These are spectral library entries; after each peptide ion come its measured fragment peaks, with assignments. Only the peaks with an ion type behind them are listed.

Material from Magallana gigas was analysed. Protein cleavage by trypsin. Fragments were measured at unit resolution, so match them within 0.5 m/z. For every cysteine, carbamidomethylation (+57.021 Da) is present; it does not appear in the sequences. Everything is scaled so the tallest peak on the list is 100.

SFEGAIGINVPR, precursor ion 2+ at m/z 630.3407
207.12 5 a2
272.29 25 y2
371.38 10 y3
474.25 20 b5-H2O
485.38 26 y4
492.28 10 b5
513.36 18 y10 2+
577.43 11 a6
587.34 18 b6-H2O
588.44 5 b6-H2O iso1
598.49 22 y5
599.59 8 y5 iso1
605.40 34 b6
606.39 6 b6 iso1
621.54 58 precursor-H2O 2+
644.37 6 b7-H2O
655.49 100 y6
656.46 12 y6 iso1
662.43 8 b7
757.55 8 b8-H2O
768.59 41 y7
769.59 6 y7 iso1
775.50 15 b8
839.58 6 y8
889.52 6 b9
896.59 17 y9
897.62 5 y9 iso1
971.52 6 b10-NH3
988.51 33 b10
989.49 7 b10 iso1
Match probability: 99%